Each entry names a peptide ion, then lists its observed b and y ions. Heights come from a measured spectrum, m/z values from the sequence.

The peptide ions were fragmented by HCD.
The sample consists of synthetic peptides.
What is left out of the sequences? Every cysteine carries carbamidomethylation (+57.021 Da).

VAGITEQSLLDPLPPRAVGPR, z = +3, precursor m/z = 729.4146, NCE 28
{530.325, 100} [y(10)²⁺]  {923.513, 91} [y(17)²⁺]  {744.438, 35} [y(14)²⁺]  {228.134, 31} [b(3)]
{808.468, 29} [y(15)²⁺]  {872.989, 29} [y(16)²⁺]  {1008.565, 23} [y(19)²⁺]  {171.113, 16} [b(2)]
{644.380, 13} [y(12)²⁺]  {700.922, 12} [y(13)²⁺]  {425.256, 11} [y(8)²⁺]  {587.838, 9} [y(11)²⁺]
{341.218, 8} [b(4)]  {1059.642, 7} [y(10)]  {980.055, 5} [y(18)²⁺]  {1044.084, 5} [y(20)²⁺]
{175.119, 3} [y(1)]  {442.266, 2} [b(5)]  {571.309, 2} [b(6)]  {849.505, 1} [y(8)]
{899.483, 1} [b(9)]

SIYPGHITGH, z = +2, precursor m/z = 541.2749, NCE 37
{156.077, 100} [y(1)]  {718.363, 64} [y(7)]  {359.685, 55} [y(7)²⁺]  {201.123, 41} [b(2)]
{314.146, 35} [y(3)]  {621.310, 27} [y(6)]  {427.230, 26} [y(4)]  {564.289, 21} [y(5)]
{282.648, 19} [y(5)²⁺]  {213.098, 17} [y(2)]  {881.426, 14} [y(8)]  {441.217, 11} [y(8)²⁺]
{311.159, 9} [y(6)²⁺]  {364.187, 2} [b(3)]

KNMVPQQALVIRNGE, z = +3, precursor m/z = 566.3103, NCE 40
{473.254, 100} [b(4)]  {687.378, 94} [y(6)]  {800.462, 79} [y(7)]  {588.310, 77} [y(5)]
{871.500, 50} [y(8)]  {148.060, 35} [y(1)]  {698.365, 25} [b(6)]  {475.226, 21} [y(4)]
{570.307, 18} [b(5)]  {243.145, 17} [b(2)]  {999.558, 14} [y(9)]  {374.186, 13} [b(3)]
{349.686, 9} [b(6)²⁺]  {897.461, 9} [b(8)]  {319.125, 6} [y(3)]  {826.424, 6} [b(7)]
{500.283, 5} [y(9)²⁺]  {449.234, 4} [b(8)²⁺]  {555.310, 4} [b(10)²⁺]  {285.657, 3} [b(5)²⁺]
{413.716, 3} [b(7)²⁺]  {775.435, 3} [b(14)²⁺]  {205.082, 2} [y(2)]